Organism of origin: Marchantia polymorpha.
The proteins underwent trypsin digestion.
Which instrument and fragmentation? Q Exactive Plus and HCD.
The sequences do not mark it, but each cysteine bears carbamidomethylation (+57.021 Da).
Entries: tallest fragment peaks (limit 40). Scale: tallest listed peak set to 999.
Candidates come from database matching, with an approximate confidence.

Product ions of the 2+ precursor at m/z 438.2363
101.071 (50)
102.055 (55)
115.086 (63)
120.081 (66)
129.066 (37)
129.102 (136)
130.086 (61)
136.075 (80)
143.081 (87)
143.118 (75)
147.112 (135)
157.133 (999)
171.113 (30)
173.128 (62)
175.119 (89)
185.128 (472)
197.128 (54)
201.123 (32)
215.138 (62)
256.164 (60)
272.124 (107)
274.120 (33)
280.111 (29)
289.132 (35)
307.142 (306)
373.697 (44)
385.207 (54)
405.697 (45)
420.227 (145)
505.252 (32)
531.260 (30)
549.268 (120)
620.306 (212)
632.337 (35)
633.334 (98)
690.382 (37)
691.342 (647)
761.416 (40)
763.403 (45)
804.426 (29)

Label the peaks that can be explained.
y1 (147.112); y2 (307.142); y3 (420.227); y4 (549.268); y5 (620.306); y6 (691.342); y7 (804.426); b2 (185.128); b3 (256.164); y1-H2O (129.102); y1-NH3 (130.086); y2-H2O (289.132); y4-H2O (531.260); a2 (157.133); internal AA-CO (115.086); internal AA (143.081); internal AAE (272.124); internal LC (274.120); internal LAAE (385.207); immonium E (102.055)

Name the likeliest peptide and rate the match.
ALAAELCK
Confidence: firm
Next best: none